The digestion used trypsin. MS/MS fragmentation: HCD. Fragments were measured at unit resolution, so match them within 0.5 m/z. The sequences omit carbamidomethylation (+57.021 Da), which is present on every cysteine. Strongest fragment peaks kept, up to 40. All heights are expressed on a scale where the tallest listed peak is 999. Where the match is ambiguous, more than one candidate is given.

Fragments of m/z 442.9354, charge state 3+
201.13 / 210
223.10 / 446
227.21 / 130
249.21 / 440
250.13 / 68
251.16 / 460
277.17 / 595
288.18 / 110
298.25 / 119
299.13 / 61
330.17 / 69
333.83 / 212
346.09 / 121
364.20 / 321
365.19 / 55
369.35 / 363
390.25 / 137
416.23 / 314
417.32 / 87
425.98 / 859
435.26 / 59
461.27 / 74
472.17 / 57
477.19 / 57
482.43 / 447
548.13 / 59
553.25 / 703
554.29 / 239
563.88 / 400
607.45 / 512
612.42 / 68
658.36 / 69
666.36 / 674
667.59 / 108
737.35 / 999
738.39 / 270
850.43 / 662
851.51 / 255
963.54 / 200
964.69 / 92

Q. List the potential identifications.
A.
1) LSYLLALHQLR | 99%

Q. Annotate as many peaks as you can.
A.
* 201.13 = b_2
* 223.10 = y_5(3+)
* 277.17 = y_4(2+)
* 288.18 = y_2
* 333.83 = y_5(2+)
* 346.09 = b_3-18
* 364.20 = b_3
* 365.19 = b_3 13C
* 369.35 = y_6(2+)
* 416.23 = y_3
* 417.32 = y_3 13C
* 425.98 = y_7(2+)
* 477.19 = b_4
* 482.43 = y_8(2+)
* 553.25 = y_4
* 554.29 = y_4 13C
* 563.88 = y_9(2+)
* 607.45 = y_10(2+)
* 666.36 = y_5
* 737.35 = y_6
* 738.39 = y_6 13C
* 850.43 = y_7
* 851.51 = y_7 13C
* 963.54 = y_8
* 964.69 = y_8 13C

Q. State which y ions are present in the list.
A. y2, y3, y4, y5, y6, y7, y8, y9 and y10.

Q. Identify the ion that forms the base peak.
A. The peak at m/z 737.35 is assigned to y_6, which represents the last 6 residues (ALHQLR), charge 1+.

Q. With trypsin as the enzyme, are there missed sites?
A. None.